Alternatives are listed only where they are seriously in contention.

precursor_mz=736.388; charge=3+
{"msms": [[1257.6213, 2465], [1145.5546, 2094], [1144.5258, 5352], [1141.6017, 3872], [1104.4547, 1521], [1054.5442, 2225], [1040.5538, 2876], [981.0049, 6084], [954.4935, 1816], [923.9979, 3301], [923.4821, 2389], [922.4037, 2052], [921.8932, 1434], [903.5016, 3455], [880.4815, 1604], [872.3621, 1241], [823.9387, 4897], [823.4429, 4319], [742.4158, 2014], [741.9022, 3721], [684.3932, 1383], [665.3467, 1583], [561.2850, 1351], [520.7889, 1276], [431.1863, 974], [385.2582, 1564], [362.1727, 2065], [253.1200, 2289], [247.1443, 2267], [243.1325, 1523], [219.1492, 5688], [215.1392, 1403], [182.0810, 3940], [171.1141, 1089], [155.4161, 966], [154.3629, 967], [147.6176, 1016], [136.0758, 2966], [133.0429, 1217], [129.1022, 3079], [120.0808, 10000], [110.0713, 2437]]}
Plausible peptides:
1. VFDSLYDLITHYQQVPLR	99%
Chemical formula: C103H155N25O29
Intensity explained: 60%
Cleavages seen: 10 of 17
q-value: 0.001
Organism: Mus musculus
Precursor neutral mass: 2206.142 Da
Termini: one end was not made by the enzyme
Residues the ladder does not order: S4-L5, Y12-V15, P16-R18
Ions assigned: 110.07 H immonium | 120.08 F immonium | 136.08 Y immonium | 215.14 IT internal | 219.15 a2 | 247.14 b2 | 362.17 b3 | 385.26 y3 | 431.19 b4-H2O | 520.79 y8++ | 684.39 y11++ | 741.90 y12++ | 823.44 y13++ | 823.94 y13++ isotope | 903.50 y7 | 923.48 y15++ | 981.00 y16++ | 1040.55 y8 | 1054.54 y17++ | 1141.60 y9

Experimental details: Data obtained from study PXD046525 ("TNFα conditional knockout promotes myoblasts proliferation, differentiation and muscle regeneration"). The sample under study is from Mus musculus. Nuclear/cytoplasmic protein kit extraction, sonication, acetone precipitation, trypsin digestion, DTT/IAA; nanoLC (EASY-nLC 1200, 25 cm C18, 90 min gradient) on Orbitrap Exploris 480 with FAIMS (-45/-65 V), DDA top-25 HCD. Experimental condition: material: primary myoblasts; genotype: floxed control (Tnf flox); time: 2 days differentiation; extract: cytoplasmic protein fraction. The protease used was trypsin. Acquisition details: instrument Orbitrap Exploris 480, fragmentation HCD.